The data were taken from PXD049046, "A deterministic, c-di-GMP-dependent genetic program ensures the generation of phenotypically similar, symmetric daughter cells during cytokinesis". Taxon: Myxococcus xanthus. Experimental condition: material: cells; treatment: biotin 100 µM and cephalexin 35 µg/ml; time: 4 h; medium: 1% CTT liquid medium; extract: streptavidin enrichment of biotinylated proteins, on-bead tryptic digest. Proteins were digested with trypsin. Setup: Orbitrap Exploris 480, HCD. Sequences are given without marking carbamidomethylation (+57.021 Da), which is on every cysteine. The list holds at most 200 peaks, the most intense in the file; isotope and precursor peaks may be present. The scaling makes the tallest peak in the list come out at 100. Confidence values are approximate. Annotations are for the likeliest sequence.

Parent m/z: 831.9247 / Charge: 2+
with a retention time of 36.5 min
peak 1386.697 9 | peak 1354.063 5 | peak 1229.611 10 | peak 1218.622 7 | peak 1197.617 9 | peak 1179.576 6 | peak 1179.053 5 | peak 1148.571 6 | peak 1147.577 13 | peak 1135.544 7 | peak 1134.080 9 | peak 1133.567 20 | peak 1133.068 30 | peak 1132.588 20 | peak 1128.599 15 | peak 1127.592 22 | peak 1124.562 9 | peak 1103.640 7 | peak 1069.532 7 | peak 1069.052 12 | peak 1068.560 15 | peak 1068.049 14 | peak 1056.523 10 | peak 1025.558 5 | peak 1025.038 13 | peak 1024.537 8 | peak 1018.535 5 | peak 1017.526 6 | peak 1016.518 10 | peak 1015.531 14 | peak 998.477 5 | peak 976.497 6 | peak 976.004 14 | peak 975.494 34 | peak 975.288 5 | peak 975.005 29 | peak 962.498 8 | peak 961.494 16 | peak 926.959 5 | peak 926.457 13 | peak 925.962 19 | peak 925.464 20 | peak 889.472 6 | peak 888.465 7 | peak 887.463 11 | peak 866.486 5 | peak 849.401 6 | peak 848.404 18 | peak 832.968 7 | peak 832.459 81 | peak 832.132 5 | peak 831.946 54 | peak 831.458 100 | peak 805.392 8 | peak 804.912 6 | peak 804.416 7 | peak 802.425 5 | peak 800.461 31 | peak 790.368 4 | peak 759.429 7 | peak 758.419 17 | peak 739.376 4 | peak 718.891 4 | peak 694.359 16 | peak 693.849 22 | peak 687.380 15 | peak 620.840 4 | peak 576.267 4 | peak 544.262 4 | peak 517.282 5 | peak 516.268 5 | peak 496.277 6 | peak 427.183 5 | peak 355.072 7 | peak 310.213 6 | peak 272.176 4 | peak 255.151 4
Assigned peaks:
848.40,y5
961.49,y6 +L
1147.58,y7 +W
1218.62,y8 +A
1386.70,y10 +PA
693.85,y10(2+)
849.40,y5 M+1
962.50,y6 M+1
1148.57,y7 M+1
Potential peptides:
#1 LYPAAWLGDK(bio)FR 0.40
#2 something else 0.60
Observed mass: 1661.835 Da